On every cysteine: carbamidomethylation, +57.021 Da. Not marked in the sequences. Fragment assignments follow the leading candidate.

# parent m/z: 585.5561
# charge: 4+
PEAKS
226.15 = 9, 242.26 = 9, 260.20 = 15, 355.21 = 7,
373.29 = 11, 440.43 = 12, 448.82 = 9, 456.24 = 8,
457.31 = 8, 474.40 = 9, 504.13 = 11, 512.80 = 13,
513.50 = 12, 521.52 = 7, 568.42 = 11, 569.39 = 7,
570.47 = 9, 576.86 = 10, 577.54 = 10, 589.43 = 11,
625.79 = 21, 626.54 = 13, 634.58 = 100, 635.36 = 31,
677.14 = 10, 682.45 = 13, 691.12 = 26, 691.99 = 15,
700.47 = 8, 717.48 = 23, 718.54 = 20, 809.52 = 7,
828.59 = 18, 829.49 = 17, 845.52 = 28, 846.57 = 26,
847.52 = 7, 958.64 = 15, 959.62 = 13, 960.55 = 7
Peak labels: 226.15 is b2, 242.26 is y2-H2O, 260.20 is y2, 373.29 is y3 or b3, 448.82 is b8++, 474.40 is y4, 512.80 is b9++, 576.86 is b10++, 589.43 is y5, 634.58 is b11++, 691.12 is b12++, 700.47 is y6-H2O, 809.52 is b7, 828.59 is y7-H2O
Sequences that fit:
1. KPFGHNQSQQDILQEN(deam)TILK (fair, 65%)
2. KPFGHNQSQQDILQ(deam)ENTILK (speculative, 10%)
3. KPFGHNQSQQ(deam)DILQENTILK (speculative, 10%)
4. KPFGHN(deam)QSQQDILQENTILK (speculative, 5%)
Localization is not certain.
Measured neutral mass: 2338.195 Da

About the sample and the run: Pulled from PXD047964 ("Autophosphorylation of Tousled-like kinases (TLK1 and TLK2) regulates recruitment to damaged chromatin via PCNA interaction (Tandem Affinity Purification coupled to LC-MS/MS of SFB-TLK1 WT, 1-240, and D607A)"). The sample comes from Homo sapiens. Recorded for this sample: strain: HEK293T; material: cells; treatment: tandem affinity purification with SFB-TLK1 bait; extract: streptavidin and S-protein affinity purified complexes. Proteins were subjected to digestion with trypsin. The instrument was Orbitrap Fusion Lumos. Fragment m/z values are accurate only to about 0.5.